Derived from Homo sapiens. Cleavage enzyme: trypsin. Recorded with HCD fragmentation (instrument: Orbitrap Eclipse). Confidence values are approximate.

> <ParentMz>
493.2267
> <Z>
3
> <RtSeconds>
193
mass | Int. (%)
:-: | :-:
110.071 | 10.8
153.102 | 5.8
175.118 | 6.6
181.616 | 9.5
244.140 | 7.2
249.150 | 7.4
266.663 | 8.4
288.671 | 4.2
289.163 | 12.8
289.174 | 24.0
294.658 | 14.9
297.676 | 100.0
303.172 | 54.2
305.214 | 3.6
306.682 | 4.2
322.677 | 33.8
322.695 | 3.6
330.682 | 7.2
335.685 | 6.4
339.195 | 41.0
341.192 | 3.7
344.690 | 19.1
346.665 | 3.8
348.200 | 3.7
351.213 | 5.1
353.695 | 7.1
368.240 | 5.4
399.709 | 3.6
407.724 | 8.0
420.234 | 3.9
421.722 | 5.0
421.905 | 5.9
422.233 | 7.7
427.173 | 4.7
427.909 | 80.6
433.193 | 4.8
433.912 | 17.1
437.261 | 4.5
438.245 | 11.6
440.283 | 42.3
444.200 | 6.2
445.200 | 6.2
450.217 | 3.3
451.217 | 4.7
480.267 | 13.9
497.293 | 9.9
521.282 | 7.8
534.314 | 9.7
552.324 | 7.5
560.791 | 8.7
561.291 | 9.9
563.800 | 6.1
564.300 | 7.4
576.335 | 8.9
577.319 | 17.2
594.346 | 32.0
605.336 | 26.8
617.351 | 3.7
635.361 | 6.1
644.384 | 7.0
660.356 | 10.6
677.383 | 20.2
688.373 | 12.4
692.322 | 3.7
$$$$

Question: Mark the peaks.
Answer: 175.118 y1+ +R; 692.322 y5+; 346.665 y5++; 605.336 b2+ +[TMTpro]-YH; 303.172 b2++; 244.140 y2-H3PO4+; 497.293 y4-H3PO4+; 249.150 y4-H3PO4++; 594.346 y5-H3PO4+; 297.676 y5-H3PO4++; 688.373 b3-H3PO4+; 344.690 b3-H3PO4++; 440.283 a1+; 351.213 int(PPR); 110.071 imm. H; 305.214 intact tag

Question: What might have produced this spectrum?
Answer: [TMTpro]-YHT[Phospho]PPRS[Phospho]R
Confidence: 0.99
Alternatives: none close